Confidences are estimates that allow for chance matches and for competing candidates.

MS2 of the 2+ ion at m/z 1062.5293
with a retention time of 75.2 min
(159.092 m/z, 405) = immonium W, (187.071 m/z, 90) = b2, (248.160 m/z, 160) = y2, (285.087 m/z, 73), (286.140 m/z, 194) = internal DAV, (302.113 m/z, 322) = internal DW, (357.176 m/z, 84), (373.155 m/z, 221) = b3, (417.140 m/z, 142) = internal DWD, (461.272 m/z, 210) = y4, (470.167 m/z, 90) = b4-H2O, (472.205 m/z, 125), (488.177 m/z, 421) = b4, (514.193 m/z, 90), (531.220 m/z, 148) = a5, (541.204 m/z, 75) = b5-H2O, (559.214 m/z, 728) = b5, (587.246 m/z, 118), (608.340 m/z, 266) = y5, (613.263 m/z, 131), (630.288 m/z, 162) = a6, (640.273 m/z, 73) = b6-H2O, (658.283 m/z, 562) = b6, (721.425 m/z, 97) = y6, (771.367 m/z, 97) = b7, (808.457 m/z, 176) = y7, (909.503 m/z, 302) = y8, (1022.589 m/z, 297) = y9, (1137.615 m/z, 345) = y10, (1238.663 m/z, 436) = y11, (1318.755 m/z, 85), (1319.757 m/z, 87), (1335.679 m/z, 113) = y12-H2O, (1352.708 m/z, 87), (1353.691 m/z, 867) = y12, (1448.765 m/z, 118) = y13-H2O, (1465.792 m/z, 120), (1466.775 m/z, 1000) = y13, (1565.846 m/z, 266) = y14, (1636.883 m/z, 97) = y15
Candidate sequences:
#1 ADWDAVIDTN(+0.98)LTSLFNVTK (confidence 99%)
Molecular formula: C95H146N22O33; Matched intensity: 89%; Cleavages seen: 15 of 18; Organism: Cupriavidus necator; Observed mass: 2123.044 Da; Stretches of unproven order: A1-D2, N16-V17, T18-K19

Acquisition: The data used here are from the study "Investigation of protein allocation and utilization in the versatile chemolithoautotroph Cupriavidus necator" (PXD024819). The sample under study is from Cupriavidus necator H16. The sample: strain: H16 (DSM 428); genome: GCA_000009285.2; material: whole cells; setting: chemostat steady state; medium: minimal medium, ammonium limitation (fructose carbon source); dilution rate: 0.20 per hour. Digestion protease: trypsin. Instrument: Q Exactive HF (fragmentation by HCD).